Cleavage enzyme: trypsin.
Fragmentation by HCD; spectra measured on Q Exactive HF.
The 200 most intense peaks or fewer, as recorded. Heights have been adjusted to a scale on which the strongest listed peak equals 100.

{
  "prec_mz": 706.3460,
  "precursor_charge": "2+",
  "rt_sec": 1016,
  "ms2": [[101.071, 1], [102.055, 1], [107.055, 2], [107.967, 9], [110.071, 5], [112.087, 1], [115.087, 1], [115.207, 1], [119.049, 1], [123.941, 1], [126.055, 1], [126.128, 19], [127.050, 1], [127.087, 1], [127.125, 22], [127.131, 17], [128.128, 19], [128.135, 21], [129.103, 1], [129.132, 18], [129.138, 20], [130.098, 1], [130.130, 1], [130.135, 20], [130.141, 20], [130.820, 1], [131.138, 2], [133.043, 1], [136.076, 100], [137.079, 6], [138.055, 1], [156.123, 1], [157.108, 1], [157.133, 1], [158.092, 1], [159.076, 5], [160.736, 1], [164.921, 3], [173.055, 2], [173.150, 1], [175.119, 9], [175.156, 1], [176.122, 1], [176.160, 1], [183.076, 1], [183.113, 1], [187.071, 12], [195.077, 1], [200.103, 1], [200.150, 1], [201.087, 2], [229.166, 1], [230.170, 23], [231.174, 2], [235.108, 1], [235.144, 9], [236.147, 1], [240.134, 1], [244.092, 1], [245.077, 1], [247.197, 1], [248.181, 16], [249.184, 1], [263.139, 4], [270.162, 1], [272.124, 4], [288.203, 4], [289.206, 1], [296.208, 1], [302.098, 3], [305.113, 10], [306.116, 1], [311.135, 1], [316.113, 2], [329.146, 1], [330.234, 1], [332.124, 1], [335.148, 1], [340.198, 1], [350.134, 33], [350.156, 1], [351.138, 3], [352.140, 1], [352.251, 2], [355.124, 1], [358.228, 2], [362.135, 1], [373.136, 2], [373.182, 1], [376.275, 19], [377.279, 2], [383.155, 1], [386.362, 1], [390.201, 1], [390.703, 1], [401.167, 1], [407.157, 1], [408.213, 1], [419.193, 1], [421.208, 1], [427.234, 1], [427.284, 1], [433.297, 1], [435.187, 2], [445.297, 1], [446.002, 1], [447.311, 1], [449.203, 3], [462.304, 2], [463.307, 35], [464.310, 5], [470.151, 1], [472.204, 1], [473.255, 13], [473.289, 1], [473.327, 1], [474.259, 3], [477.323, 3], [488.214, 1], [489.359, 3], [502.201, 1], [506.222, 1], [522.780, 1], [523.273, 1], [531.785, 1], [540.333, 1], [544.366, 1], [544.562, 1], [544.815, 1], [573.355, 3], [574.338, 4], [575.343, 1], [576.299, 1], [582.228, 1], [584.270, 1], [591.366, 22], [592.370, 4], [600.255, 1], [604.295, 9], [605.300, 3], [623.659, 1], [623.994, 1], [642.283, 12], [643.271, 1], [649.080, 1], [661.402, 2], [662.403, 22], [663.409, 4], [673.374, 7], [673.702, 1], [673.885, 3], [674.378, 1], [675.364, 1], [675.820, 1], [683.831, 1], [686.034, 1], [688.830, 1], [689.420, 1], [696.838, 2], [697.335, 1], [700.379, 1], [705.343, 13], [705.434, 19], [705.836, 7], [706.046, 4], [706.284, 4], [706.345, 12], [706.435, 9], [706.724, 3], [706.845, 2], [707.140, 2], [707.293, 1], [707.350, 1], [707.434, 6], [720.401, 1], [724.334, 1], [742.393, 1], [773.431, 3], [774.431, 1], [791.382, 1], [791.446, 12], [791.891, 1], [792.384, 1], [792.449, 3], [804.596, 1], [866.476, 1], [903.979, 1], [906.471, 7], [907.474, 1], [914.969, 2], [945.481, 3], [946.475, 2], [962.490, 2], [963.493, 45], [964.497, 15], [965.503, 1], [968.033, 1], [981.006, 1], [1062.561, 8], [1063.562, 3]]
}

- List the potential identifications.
  1. DAYVGDEAQSK(tmt) | 99%

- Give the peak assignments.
  imm(Y) at 136.076; y7 at 963.493; y2 at 463.307; b3 at 350.134; cleaved tag at 230.170; reporter at 127.125; y3 at 591.366; y4 at 662.403; reporter at 128.135; reporter at 130.135; reporter at 129.138; reporter at 130.141; reporter at 126.128; reporter at 128.128; y1 at 376.275; reporter at 129.132; reporter at 127.131; y7 M+1 at 964.497; precursor++ at 706.345; b2 at 187.071; y5 at 791.446; int. YV-CO at 235.144; y8 at 1062.561; y6 at 906.471; imm(Y) M+1 at 137.079; a2 at 159.076; y2 M+1 at 464.310; y4 M+1 at 663.409; y3-NH3 at 574.338; y3 M+1 at 592.370; int. YV at 263.139; int. VGD at 272.124; b3 M+1 at 351.138; int. GDE at 302.098; y8 M+1 at 1063.562; y3-H2O at 573.355; y5-H2O at 773.431; y7-H2O at 945.481; y5 M+1 at 792.449; b4 at 449.203; int. GD at 173.055; int. EA at 201.087; int. GDEA at 373.136; y1 M+1 at 377.279; precursor++ M+1 at 706.845; int. YVGD at 435.187; reporter at 131.138; int. DEA at 316.113; cleaved tag M+1 at 231.174; int. VGDE at 401.167; int. AY at 235.108; y6 M+1 at 907.474; precursor++ M+2 at 707.350; y7 M+2 at 965.503; y3-NH3 M+1 at 575.343; y2-H2O at 445.297; int. DE at 245.077; y5-H2O M+1 at 774.431; int. AQ at 200.103; y8++ at 531.785; int. EA-H2O at 183.076; int. YV-CO M+1 at 236.147; reporter at 130.130; y8-NH3++ at 523.273; int. EAQ-H2O at 311.135; b5 at 506.222; b3 M+2 at 352.140; a4 at 421.208; imm(Q) at 101.071; b5-H2O at 488.214; b3-H2O at 332.124; imm(E) at 102.055; int. EAQ at 329.146; y8-H2O++ at 522.780

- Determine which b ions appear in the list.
  b2, b3, b4 and b5.